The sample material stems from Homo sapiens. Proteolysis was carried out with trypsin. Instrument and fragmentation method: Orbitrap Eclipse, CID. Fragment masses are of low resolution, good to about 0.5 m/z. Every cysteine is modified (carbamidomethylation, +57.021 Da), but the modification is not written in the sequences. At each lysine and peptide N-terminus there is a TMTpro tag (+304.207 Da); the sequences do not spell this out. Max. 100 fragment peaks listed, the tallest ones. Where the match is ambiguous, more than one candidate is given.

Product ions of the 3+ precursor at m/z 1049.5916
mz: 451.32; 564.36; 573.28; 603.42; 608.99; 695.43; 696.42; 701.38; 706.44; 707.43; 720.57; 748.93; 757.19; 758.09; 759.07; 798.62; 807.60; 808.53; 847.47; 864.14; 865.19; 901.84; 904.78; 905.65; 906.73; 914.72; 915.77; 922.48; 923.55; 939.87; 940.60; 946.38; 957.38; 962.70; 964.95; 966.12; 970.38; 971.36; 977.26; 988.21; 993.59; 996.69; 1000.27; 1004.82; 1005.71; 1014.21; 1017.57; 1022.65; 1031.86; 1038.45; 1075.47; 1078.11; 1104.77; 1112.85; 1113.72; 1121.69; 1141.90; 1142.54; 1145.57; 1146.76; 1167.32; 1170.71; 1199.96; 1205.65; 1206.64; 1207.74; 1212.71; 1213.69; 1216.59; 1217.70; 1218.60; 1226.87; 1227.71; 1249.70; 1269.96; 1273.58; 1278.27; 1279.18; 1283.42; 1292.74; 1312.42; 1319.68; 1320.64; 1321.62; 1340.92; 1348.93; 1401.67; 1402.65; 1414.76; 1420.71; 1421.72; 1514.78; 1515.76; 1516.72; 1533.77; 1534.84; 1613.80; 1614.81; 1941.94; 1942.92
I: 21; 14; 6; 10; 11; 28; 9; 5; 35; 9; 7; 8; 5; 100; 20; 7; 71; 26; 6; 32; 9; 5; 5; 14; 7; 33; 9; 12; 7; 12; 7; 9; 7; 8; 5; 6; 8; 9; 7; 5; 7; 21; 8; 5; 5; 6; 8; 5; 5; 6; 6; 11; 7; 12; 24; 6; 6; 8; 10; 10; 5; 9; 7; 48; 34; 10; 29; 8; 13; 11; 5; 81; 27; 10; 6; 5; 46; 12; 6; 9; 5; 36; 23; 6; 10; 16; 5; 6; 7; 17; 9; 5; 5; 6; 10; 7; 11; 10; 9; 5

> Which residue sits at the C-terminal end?
Lysine, written K.

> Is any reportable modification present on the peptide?
No.

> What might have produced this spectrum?
GGLELGDAGAAGQLVLTNPWNIMIK - firm, 99%

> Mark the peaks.
451.32 -> y1, 564.36 -> y2, 695.43 -> y3, 808.53 -> y4, 922.48 -> y5, 1205.65 -> y7, 603.42 -> y7(2+), 1319.68 -> y8, 1420.71 -> y9, 1533.77 -> y10, 966.12 -> y14(2+), 946.38 -> b7, 1017.57 -> b8, 1145.57 -> b10, 1216.59 -> b11, 608.99 -> b11(2+), 1273.58 -> b12, 1401.67 -> b13, 701.38 -> b13(2+), 1514.78 -> b14, 758.09 -> b14(2+), 1613.80 -> b15, 807.60 -> b15(2+), 864.14 -> b16(2+), 914.72 -> b17(2+), 1941.94 -> b18, 971.36 -> b18(2+), 1226.87 -> b22(2+), 1348.93 -> b24(2+), 1402.65 -> y9-H2O, 1516.72 -> y10-NH3, 748.93 -> b14-H2O(2+), 905.65 -> b17-H2O(2+), 696.42 -> y3 isotope, 923.55 -> y5 isotope, 1206.64 -> y7 isotope, 1217.70 -> b11 isotope, 1320.64 -> y8 isotope, 1421.72 -> y9 isotope, 1534.84 -> y10 isotope, 1614.81 -> b15 isotope, 1942.92 -> b18 isotope